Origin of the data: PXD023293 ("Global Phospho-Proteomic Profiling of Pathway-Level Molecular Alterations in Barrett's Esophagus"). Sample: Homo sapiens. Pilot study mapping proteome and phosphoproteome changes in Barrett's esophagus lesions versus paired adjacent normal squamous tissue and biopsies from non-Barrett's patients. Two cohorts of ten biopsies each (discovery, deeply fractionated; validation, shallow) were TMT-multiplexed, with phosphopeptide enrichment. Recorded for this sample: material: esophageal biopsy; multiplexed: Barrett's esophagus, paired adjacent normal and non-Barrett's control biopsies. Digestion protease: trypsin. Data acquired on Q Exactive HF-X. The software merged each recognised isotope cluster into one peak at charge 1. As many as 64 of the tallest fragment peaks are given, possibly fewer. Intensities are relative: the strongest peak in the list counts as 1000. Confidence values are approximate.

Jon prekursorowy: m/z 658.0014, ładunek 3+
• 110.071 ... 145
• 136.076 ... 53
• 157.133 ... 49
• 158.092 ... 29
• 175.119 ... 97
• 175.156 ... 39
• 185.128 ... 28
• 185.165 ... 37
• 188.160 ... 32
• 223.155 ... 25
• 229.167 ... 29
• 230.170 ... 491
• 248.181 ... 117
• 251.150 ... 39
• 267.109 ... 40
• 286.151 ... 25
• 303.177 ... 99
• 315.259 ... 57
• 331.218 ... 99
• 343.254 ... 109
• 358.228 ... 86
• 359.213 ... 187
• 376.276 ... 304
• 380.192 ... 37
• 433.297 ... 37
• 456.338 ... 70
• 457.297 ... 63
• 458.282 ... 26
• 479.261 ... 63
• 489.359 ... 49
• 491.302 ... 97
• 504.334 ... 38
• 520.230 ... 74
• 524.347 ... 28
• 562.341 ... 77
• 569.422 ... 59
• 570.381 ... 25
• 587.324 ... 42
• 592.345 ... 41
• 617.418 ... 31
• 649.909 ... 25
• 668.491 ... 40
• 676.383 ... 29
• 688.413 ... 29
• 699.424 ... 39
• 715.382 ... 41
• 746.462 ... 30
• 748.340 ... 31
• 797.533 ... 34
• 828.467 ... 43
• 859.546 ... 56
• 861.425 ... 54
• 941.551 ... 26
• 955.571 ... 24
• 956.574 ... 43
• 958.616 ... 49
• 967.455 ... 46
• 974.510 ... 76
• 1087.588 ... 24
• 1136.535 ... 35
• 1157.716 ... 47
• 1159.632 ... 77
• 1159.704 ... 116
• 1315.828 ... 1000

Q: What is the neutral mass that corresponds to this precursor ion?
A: 1970.982 Da [(m/z − 1.00728) × 3].

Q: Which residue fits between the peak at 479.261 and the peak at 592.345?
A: The distance between the peaks is 113.084, which fits the residue mass of leucine or isoleucine (L/I), 113.084.

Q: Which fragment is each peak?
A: 376.276 y1, 491.302 y2, 562.341 y3, 676.383 y4, 479.261 b4, 592.345 b5, 967.455 b8, 185.165 a2, 110.071 imm(H), 230.170 cleaved tag

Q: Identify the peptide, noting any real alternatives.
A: VIEHIMEDLDTNADK[+229.1629] (prob. 99%)

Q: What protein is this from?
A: Protein S100-A9 (S100A9, P06702), residues 58 to 72.